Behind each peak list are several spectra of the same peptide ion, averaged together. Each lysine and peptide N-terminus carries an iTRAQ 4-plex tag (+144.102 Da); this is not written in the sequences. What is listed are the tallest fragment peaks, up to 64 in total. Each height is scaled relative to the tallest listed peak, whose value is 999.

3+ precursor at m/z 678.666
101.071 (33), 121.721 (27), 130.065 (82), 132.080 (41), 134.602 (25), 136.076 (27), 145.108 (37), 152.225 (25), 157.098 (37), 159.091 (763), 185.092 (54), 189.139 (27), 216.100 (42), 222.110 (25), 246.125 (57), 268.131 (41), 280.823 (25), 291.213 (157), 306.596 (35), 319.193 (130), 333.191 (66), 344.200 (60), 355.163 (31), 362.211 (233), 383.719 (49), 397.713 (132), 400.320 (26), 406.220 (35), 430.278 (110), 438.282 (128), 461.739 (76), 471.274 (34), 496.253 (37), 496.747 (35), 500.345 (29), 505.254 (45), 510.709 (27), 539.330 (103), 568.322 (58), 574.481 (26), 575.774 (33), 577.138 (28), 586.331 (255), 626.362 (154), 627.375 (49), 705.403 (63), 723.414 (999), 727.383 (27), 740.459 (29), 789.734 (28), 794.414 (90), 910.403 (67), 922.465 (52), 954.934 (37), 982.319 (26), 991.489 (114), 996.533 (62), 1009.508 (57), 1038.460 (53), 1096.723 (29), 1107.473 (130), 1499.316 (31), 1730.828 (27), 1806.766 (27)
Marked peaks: 291.213 [y1], 438.282 [y2], 539.330 [y3], 626.362 [y4], 723.414 [y5], 362.211 [y5++], 996.533 [y7], 430.278 [b3], 910.403 [b7], 1038.460 [b8], 705.403 [y5-H2O], 586.331 [b5-H3PO4], 1107.473 [b9-H2O], 157.098 [int. PS-CO], 185.092 [int. PS], 216.100 [int. QS], 355.163 [int. PEQ], 101.071 [immonium Q], 159.091 [immonium W], 145.108 [tag ion], 627.375 [y4 iso1]
Potential peptides:
- LATSS[+79.9663]PEQSWPSTFK | 80%
- LATS[+79.9663]SPEQSWPSTFK | 20%

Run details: organism=Mus musculus. MS/MS fragmentation: HCD.